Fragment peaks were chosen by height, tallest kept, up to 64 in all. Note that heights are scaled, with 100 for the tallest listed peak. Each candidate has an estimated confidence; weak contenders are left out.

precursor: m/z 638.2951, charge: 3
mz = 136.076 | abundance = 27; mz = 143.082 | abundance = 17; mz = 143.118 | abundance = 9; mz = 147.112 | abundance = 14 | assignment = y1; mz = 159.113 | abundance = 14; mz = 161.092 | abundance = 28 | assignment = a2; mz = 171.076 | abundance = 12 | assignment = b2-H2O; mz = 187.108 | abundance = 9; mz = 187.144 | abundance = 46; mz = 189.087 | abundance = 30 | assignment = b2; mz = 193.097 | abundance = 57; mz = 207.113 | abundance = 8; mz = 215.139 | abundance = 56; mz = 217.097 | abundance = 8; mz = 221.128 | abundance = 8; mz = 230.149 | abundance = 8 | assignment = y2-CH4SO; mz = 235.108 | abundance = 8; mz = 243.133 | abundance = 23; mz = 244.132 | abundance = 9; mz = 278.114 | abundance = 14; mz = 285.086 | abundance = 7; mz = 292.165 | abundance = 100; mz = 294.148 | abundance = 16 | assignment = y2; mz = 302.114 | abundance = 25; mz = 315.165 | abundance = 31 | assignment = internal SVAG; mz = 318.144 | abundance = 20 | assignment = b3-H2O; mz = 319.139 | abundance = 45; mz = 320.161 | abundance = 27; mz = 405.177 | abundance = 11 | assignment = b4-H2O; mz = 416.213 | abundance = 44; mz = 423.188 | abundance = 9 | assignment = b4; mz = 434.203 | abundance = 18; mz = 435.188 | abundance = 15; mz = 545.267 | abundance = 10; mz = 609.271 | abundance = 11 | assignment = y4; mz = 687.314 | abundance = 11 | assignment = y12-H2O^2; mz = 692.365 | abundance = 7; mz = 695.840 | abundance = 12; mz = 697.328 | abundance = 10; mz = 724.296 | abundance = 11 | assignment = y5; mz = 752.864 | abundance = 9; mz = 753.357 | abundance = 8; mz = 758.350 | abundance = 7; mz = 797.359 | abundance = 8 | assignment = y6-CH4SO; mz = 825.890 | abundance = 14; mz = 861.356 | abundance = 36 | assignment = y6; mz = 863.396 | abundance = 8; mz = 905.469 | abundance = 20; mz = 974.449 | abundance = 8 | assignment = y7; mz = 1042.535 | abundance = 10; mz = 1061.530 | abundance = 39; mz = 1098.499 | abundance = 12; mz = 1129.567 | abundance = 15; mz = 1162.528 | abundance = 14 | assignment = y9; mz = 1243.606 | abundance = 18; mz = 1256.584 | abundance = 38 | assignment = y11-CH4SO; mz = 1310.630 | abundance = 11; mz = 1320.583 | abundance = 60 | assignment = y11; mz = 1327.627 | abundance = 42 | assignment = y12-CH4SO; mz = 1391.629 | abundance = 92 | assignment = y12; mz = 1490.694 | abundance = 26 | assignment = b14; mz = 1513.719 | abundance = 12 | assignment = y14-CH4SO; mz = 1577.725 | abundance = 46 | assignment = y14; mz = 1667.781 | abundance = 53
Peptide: STFSVAGTSTLHDWEM(ox)K
Reliability: 0.99
Alternative assignments: n/a
Formula: C83H125N21O29S
Monoisotopic mass: 1911.8673 Da
Precursor mass error: -2.0 ppm
Explained intensity: 41%
Bonds covered: 13 of 16
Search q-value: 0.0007
Protein: YceI-like domain-containing protein (SAMN05444388_101123, A0A1M5FVS6)
Residues: 34-50
Species: Flavobacterium johnsoniae
Observed mass: 1911.863 Da

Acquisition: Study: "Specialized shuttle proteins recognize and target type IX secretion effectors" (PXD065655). Organism: Flavobacterium johnsoniae. Experimental condition: strain: CJ1827 (streptomycin-resistant derivative of ATCC 17061); material: cell lysate; medium: Casitone Yeast Extract (CYE); extract: anti-GFP co-immunoprecipitation after DSSO cross-linking. The digesting enzyme was trypsin. Mass spectrometer: Q Exactive Plus. Multiply charged fragments may be listed at their singly charged m/z, since the data were charge-deconvoluted.